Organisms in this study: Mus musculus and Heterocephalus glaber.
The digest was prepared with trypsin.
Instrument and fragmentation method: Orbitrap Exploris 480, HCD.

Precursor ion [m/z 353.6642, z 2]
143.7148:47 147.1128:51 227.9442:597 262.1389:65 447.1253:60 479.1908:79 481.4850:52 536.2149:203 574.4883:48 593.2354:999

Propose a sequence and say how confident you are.
LGGC[Carbamidomethyl]GDK (prob. 0.99)

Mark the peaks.
147.1128	y1+ +K
262.1389	y2+ +D
479.1908	y4+ +C[Carbamidomethyl]G
536.2149	y5+ +G
593.2354	y6+ +G